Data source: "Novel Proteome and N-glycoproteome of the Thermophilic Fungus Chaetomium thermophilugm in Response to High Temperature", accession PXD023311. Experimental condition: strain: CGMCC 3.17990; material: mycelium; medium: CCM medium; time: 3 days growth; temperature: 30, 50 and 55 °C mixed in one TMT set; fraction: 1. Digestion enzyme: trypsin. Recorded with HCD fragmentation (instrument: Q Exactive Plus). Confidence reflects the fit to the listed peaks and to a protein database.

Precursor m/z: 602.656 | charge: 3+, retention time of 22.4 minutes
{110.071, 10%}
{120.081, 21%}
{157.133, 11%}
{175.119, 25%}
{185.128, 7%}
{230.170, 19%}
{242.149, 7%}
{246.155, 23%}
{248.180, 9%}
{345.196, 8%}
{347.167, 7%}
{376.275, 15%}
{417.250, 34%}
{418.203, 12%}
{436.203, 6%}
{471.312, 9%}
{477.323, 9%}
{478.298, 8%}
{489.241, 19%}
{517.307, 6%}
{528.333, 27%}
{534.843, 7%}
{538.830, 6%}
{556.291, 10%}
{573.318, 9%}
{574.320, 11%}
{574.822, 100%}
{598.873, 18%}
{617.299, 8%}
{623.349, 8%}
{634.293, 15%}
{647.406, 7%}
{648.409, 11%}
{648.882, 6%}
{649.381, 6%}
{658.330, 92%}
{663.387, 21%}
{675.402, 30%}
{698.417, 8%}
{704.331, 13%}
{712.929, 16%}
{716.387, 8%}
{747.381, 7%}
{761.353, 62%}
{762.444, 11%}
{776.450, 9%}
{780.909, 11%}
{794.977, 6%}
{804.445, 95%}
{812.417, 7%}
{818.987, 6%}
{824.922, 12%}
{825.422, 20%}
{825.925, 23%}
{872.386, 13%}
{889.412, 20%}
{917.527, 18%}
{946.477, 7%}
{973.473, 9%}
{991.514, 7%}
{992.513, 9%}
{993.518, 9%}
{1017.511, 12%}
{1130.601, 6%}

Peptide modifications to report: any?
Yes, the peptide bears a TMT 6/10/11-plex tag on the N-terminus and a TMT 6/10/11-plex tag on K1.

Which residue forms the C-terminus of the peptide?
R, that is, arginine.

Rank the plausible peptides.
[TMT6plex]-K[TMT6plex]MDLSDPWEAR
Est. probability: 98%

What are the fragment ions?
574.822 b6^2
658.330 y5
417.250 b3^2
175.119 y1
246.155 y2
230.170 intact tag
780.909 b9^2
973.473 y8
623.349 b7^2
716.387 b8^2
517.307 b5^2

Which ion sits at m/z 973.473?
At m/z 973.473 the ion is y8, which denotes the last 8 residues (LSDPWEAR), charge 1+.

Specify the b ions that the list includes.
b3, b5, b6, b7, b8 and b9.

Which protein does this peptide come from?
Ribosomal protein L19 (CTHT_0047080, G0S9T3, Chaetomium thermophilum), residues 1204 to 1214.